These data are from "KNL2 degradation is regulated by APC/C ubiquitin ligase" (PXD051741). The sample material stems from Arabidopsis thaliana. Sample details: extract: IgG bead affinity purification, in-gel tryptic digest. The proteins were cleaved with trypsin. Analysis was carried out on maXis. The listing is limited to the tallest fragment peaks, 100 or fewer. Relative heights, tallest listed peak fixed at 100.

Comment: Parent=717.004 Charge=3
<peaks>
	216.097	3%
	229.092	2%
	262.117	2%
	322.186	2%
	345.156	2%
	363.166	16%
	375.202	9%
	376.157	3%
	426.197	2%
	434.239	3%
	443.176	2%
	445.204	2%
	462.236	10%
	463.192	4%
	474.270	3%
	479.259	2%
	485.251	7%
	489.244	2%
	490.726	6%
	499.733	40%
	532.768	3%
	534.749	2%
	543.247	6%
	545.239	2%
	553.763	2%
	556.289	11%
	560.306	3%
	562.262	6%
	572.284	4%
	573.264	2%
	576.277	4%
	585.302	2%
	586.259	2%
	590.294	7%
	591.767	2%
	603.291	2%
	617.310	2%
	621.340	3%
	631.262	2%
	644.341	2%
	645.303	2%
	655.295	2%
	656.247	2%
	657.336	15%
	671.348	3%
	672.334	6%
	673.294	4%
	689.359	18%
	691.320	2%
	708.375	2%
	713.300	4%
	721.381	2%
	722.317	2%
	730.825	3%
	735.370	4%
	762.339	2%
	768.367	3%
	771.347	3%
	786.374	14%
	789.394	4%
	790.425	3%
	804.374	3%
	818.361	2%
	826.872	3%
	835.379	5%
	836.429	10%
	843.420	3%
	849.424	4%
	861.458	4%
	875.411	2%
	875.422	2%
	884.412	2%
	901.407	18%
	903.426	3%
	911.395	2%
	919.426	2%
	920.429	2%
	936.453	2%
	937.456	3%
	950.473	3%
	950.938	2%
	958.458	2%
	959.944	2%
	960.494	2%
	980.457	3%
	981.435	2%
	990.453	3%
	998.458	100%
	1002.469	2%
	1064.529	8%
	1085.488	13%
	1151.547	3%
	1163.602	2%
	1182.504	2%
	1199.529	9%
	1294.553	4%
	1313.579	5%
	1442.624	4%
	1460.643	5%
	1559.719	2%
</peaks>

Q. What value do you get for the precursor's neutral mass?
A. 2147.990 Da, i.e. (m/z − 1.00728) × 3.

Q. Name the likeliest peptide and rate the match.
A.
- SQFVQVFNNSPDETAYFR | 0.99

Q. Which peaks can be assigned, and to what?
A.
216.097 b2
229.092 int NN
262.117 int FN
322.186 y2
345.156 b3-H2O
363.166 b3
375.202 int QFV
434.239 a4
443.176 int PDET
445.204 b4-NH3
462.236 b4
463.192 int FNNS
474.270 int FVQV
485.251 y3
489.244 int QVFN
490.726 y8-H2O 2+
499.733 y8 2+
543.247 y9 2+
556.289 y4
572.284 b5-H2O
573.264 b5-NH3
590.294 b5
645.303 y16 3+
657.336 y5
671.348 b6-H2O
672.334 b6-NH3
689.359 b6
722.317 y12-NH3 2+
730.825 y12 2+
768.367 y6-H2O
771.347 y13-H2O 2+
786.374 y6
835.379 y14-H2O 2+
836.429 b7
901.407 y7
950.473 b8
958.458 y16-H2O 2+
980.457 y8-H2O
981.435 y8-NH3
998.458 y8
1064.529 b9
1085.488 y9
1151.547 b10
1182.504 y10-NH3
1199.529 y10
1313.579 y11
1442.624 y12-H2O
1460.643 y12
1559.719 y13